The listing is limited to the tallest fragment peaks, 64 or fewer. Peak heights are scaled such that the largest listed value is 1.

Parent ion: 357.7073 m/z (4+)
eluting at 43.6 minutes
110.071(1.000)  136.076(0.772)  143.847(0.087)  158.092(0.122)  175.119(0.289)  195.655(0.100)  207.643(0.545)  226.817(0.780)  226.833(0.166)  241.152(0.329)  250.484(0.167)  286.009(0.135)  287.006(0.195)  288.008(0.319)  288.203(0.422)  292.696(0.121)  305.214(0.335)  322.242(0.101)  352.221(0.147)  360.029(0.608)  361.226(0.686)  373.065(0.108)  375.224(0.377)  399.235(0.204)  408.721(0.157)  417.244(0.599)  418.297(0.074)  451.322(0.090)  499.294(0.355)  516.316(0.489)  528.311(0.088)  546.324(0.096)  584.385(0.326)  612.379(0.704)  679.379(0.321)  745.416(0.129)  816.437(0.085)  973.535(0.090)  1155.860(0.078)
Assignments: 175.119 = y1 | 288.203 = y2 | 417.244 = y3 | 516.316 = y4 | 679.379 = y5 | 816.437 = y6 | 408.721 = y6^2 | 499.294 = b2 | 612.379 = b3 | 375.224 = b4^2 | 250.484 = b4^3 | 158.092 = y1-NH3 | 399.235 = y3-H2O | 584.385 = a3 | 110.071 = imm(H) | 136.076 = imm(Y) | 305.214 = cleaved tag
Rank 1: [TMTpro]-HGLHYVELR
Confidence: confident, 99%
Other contenders: none found
Modifications: a TMTpro tag on the N-terminus
Share of listed intensity explained: 57%
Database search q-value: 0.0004
Measured neutral mass: 1426.800 Da

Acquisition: For digestion, trypsin was used. Measurements were performed with Orbitrap Fusion Lumos as the instrument.